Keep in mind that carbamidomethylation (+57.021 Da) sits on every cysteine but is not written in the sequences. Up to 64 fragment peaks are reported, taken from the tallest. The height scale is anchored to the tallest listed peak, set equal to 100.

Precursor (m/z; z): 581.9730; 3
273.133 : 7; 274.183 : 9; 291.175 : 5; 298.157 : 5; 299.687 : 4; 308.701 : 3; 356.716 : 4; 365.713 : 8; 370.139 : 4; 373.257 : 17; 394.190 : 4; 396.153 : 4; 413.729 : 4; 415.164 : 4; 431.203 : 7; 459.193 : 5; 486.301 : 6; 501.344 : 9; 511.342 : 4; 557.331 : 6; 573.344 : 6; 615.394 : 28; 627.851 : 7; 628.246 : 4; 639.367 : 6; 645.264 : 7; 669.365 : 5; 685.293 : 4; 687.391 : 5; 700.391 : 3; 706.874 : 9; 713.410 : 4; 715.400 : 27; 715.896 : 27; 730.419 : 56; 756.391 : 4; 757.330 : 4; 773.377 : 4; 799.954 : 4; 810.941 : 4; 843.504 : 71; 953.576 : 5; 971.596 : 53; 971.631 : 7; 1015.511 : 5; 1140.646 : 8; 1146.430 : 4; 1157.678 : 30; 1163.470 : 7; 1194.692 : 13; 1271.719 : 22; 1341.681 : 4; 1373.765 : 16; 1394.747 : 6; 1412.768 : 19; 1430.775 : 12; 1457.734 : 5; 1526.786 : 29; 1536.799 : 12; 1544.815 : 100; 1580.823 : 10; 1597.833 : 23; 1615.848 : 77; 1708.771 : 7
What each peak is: 274.183 = y2, 299.687 = y5-NH3²⁺, 365.713 = y6²⁺, 373.257 = y3, 486.301 = y8²⁺, 501.344 = y4, 615.394 = y5, 627.851 = y10-NH3²⁺, 706.874 = y12-NH3²⁺, 715.400 = y12²⁺, 715.896 = y12²⁺ iso1, 730.419 = y6, 843.504 = y7, 953.576 = y8-H2O, 971.596 = y8, 1140.646 = y9-NH3, 1157.678 = y9, 1271.719 = y10, 1412.768 = y12-NH3, 1526.786 = y13-H2O, 1544.815 = y13, 1597.833 = y14-H2O, 1615.848 = y14
Likeliest peptide: GAADGTNWKIDNKVVR
Confidence in the match: 0.99
PTMs: none
Molecular formula: C75H122N24O24
Calculated monoisotopic mass: 1742.9064 Da
Error: -5.3 ppm
Intensity explained: 73%
Bond coverage: 12 of 15
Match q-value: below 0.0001
Protein match: D-galactose/methyl-galactoside binding periplasmic protein MglB (mglB, P0AEE5)
Location: 300-315
Observed mass: 1742.897 Da
Order not fixed by the main ion series: G1-A2, G5-T6, V15-R16

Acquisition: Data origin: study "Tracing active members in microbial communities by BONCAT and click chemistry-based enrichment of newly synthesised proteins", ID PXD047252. Organisms in this study: Saccharomyces cerevisiae and Escherichia coli str. K-12 substr. W3110. Experimental condition: extract: newly synthesised protein eluate (amino acid-blocked streptavidin beads). Digest: trypsin. Acquisition was done on Bruker Daltonics timsTOF series.